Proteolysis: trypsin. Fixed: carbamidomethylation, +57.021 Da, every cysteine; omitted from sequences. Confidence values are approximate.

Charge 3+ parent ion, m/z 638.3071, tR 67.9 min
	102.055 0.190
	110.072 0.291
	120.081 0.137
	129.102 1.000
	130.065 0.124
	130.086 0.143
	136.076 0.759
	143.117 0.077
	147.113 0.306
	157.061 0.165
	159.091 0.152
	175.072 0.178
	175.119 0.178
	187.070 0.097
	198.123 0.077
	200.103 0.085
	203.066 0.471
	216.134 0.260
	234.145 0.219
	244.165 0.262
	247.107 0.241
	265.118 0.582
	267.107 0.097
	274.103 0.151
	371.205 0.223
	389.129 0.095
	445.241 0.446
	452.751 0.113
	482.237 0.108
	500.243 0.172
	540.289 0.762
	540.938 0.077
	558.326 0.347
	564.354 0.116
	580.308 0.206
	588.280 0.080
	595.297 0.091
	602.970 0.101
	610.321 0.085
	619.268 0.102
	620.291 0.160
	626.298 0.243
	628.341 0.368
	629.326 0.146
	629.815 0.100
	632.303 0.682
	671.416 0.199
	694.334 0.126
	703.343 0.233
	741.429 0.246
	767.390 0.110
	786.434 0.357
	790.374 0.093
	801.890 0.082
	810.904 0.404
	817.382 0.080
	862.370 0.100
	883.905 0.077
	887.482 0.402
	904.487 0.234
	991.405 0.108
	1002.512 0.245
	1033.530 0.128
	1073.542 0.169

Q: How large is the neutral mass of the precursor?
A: Evaluating 3 × (m/z − 1.00728) gives 1911.899 Da.

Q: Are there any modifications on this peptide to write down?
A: No reportable modification.

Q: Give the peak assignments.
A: 129.102 -> y1-H2O, 136.076 -> Imm-Y, 632.303 -> prec-H2O+++, 265.118 -> a2, 810.904 -> y13++, 628.341 -> y5, 147.113 -> y1, 110.072 -> Imm-H, 216.134 -> y2-H2O, 741.429 -> y6, 904.487 -> y7, 703.343 -> y11++, 371.205 -> y3, 234.145 -> y2, 102.055 -> a1, 500.243 -> y4, 159.091 -> Imm-W, 130.086 -> y1-NH3, 1033.530 -> y8, 694.334 -> y11-H2O++, 452.751 -> y7++, 767.390 -> y12++, 991.405 -> b8-H2O, 482.237 -> y4-H2O, 619.268 -> b5-H2O, 629.815 -> y10-H2O++, 862.370 -> b7-H2O, 267.107 -> internal EH, 187.070 -> internal EG, 595.297 -> y14+++, 801.890 -> y13-H2O++, 540.938 -> y13+++, 883.905 -> b14++

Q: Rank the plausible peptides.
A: EYSKEGWEYLKEHSK
ID confidence: confident, 99%